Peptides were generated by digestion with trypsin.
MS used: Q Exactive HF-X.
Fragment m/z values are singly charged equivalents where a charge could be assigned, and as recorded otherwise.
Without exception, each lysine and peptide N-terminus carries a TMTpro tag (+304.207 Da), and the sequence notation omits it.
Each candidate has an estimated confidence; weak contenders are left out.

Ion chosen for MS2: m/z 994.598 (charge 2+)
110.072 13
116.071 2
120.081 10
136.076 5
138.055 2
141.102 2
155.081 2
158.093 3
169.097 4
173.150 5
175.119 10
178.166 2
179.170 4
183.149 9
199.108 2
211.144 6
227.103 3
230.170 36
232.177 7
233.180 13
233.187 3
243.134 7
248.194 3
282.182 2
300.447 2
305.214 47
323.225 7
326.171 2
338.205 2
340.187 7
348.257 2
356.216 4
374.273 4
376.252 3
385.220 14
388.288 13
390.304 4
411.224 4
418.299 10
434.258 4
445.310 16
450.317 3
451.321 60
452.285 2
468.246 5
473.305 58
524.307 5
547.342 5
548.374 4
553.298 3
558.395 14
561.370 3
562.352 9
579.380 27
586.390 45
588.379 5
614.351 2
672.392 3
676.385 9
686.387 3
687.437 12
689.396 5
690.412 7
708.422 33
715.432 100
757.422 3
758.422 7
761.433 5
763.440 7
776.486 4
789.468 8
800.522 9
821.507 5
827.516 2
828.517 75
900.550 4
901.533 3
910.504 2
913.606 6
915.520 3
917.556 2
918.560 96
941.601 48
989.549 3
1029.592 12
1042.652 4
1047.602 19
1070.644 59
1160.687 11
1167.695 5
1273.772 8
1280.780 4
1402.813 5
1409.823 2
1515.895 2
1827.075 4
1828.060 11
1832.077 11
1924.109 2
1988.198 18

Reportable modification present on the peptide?
No modifications to list.

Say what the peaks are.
{"451.321": "y1", "579.380": "y2", "708.422": "y3", "821.507": "y4", "918.560": "y5", "1047.602": "y6", "524.307": "y6²⁺", "1160.687": "y7", "1273.772": "y8", "1402.813": "y9", "1515.895": "y10", "473.305": "b2", "586.390": "b3", "715.432": "b4", "828.517": "b5", "941.601": "b6", "1070.644": "b7", "1167.695": "b8", "1280.780": "b9", "1409.823": "b10", "561.370": "y2-H2O", "562.352": "y2-NH3", "690.412": "y3-H2O", "900.550": "y5-H2O", "901.533": "y5-NH3", "1029.592": "y6-H2O", "374.273": "a1", "445.310": "a2", "558.395": "a3", "687.437": "a4", "800.522": "a5", "913.606": "a6", "1042.652": "a7", "1988.198": "precursor", "183.149": "int PI-CO", "199.108": "int EP-CO", "211.144": "int PI", "227.103": "int EP", "243.134": "int LE", "338.205": "int LEL-H2O", "340.187": "int LEP", "356.216": "int LEL", "468.246": "int PIEQ", "305.214": "intact tag"}

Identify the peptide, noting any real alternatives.
PALELLEPIEQK (99%)